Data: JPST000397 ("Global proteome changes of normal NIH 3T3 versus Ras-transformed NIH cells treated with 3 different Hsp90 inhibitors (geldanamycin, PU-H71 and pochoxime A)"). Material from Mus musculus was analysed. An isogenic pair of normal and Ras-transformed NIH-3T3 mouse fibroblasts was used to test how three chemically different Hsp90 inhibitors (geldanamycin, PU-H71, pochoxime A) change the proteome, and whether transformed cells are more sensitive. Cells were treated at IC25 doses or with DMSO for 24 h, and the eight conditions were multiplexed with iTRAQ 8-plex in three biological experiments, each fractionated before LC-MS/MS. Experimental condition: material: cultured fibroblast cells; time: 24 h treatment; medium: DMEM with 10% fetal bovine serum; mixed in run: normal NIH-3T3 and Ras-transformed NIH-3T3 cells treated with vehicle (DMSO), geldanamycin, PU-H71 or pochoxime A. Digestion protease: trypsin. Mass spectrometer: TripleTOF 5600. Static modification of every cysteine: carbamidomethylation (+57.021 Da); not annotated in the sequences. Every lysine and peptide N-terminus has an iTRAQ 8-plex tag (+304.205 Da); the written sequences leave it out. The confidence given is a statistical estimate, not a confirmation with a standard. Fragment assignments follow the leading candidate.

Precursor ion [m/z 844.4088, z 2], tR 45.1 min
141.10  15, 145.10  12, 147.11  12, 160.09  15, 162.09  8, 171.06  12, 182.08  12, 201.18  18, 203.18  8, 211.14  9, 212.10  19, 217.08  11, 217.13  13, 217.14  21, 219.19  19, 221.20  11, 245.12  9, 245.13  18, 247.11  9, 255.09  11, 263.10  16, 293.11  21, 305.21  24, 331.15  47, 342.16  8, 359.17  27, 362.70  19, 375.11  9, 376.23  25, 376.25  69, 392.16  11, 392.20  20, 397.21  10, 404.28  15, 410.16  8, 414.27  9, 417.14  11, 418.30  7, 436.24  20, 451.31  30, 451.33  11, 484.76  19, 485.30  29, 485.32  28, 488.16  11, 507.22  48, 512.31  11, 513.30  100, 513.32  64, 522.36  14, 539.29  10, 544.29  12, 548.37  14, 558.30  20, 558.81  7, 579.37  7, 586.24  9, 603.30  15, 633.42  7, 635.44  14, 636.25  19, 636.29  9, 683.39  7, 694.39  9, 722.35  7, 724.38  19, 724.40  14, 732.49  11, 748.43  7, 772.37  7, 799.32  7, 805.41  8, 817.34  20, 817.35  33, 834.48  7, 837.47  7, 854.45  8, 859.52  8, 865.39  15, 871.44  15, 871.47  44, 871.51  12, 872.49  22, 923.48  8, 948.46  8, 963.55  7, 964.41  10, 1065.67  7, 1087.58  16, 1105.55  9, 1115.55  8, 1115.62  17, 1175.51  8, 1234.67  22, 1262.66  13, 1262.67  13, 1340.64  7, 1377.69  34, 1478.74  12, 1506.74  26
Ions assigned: y1 +Y (182.08), y6 (817.34), y7 +F (964.41), y9 +PN (1175.51), b1 +A (376.25), b4 +HPN (724.40), b5 +F (871.47), b5^2+ (436.24), b6^2+ +P (484.76), b7^2+ +F (558.30), b8 +F (1262.66), b9 +D (1377.69), b10 +E (1506.74), y2-18 (293.11), y6-18 (799.32), b5-17 (854.45), PFFD internal (507.22), tag ion (305.21)
Matches:
  AHPNFPFFDEY - strong, 90%
Formula: C75[13C]7H106N17[15N]O21
Theoretical neutral mass: 1686.7985 Da
Explained intensity: 25%
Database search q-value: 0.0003
Taxon: Mus musculus
Residues whose order the peaks leave open: P3-N4